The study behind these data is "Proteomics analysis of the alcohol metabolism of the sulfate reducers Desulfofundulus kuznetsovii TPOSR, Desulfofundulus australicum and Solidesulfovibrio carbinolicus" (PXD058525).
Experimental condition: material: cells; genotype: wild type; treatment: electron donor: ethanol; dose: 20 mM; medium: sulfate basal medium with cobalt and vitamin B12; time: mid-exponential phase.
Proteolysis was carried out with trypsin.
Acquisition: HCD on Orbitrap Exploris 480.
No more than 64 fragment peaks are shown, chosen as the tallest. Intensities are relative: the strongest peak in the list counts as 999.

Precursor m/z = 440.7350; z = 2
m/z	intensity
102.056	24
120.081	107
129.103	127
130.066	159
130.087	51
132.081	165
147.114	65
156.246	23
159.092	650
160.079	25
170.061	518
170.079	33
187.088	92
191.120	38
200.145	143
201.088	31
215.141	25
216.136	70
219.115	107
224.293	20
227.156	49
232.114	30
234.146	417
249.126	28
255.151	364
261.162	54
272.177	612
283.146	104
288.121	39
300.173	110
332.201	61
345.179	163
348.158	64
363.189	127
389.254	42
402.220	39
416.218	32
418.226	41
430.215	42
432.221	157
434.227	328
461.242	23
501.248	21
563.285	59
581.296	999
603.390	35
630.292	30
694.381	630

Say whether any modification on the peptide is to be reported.
No, there is none to report.

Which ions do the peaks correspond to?
147.114: y1 +K; 234.146: y2 +S; 363.189: y3 +E; 434.227: y4 +A; 581.296: y5 +F; 694.381: y6 +L; 300.173: b2 +WL; 129.103: y1-18; 130.087: y1-17; 216.136: y2-18; 345.179: y3-18; 416.218: y4-18; 563.285: y5-18; 272.177: a2; 432.221: parent-17^2+; 191.120: int(FA-28); 201.088: int(AE); 219.115: int(FA); 261.162: int(LF); 288.121: int(AES); 332.201: int(LFA); 348.158: int(FAE); 461.242: int(LFAE); 102.056: imm. E; 120.081: imm. F; 159.092: imm. W

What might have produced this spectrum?
WLFAESK (near certain, 99%)

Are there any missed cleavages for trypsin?
No site was missed.

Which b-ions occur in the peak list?
b2.

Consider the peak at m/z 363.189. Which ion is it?
The ion observed at m/z 363.189 is y3. It represents the last 3 residues (ESK), charge 1+.

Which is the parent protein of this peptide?
Peptide chain release factor 3 (prfC, A0A4P6HGU9, Solidesulfovibrio carbinolicus), residues 478 to 484.